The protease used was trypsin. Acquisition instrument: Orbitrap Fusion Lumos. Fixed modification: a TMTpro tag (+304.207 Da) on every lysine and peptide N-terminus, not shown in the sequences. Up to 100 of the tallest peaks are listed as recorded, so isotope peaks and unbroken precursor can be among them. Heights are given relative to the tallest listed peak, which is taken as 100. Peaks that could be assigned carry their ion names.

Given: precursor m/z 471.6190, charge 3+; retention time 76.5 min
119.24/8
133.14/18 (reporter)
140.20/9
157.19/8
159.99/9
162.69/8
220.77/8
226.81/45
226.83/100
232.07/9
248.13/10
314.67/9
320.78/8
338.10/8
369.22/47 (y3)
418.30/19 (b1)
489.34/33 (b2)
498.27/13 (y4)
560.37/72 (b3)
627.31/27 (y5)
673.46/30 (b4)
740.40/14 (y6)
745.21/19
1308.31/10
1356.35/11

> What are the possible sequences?
IAAILEEPPR
ID confidence: probable, 90%
Lower-ranked matches: LAAILEEPPR [unlikely, 5%]
These differ only by I and L, which have the same mass.

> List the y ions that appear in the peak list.
y3, y4, y5 and y6.

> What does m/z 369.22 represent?
m/z 369.22 is y3: the last 3 residues (PPR), charge 1+.

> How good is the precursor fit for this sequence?
Calculated m/z 471.6193 implies an error of -0.6 ppm.

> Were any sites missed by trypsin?
Missed sites: 0.